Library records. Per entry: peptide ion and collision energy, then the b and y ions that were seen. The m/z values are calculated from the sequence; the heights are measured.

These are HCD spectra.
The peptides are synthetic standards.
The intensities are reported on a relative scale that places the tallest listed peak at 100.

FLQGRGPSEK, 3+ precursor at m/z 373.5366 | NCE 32
147.113=100 = y1 / 261.160=15 = b2 / 276.155=19 = y2 / 363.187=12 = y3 / 365.696=40 = y7²⁺
389.218=3 = b3 / 429.725=68 = y8²⁺ / 460.240=11 = y4 / 486.267=50 = y9²⁺ / 517.262=16 = y5
673.363=4 = y6 / 730.384=80 = y7 / 858.443=25 = y8

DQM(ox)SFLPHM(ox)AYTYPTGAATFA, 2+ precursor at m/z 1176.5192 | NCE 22
338.171=9 = y3 / 391.128=9 = b3 / 625.229=10 = b5 / 735.367=100 = y8 / 738.313=24 = b6
898.430=19 = y9 / 972.419=39 = b17²⁺ / 972.424=39 = b8 / 999.478=12 = y10 / 1007.937=49 = b18²⁺
1058.461=59 = b19²⁺ / 1131.995=38 = b20²⁺ / 1617.671=14 = b13

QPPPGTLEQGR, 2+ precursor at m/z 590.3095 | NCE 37
175.119=6 = y1 / 226.119=2 = b2 / 232.140=4 = y2 / 323.171=2 = b3 / 360.199=15 = y3
420.224=15 = b4 / 429.227=37 = y8²⁺ / 477.754=59 = y9²⁺ / 489.242=11 = y4 / 526.280=2 = y10²⁺
602.326=11 = y5 / 703.373=9 = y6 / 760.395=34 = y7 / 857.448=73 = y8 / 954.500=100 = y9

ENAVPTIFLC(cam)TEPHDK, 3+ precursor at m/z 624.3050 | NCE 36
147.113=22 = y1 / 244.093=29 = b2 / 262.140=13 = y2 / 315.130=39 = b3 / 399.199=18 = y3
496.251=100 = y4 / 726.342=27 = y6 / 886.372=50 = y7 / 999.456=49 = y8 / 1146.525=48 = y9
1259.609=21 = y10 / 1360.657=12 = y11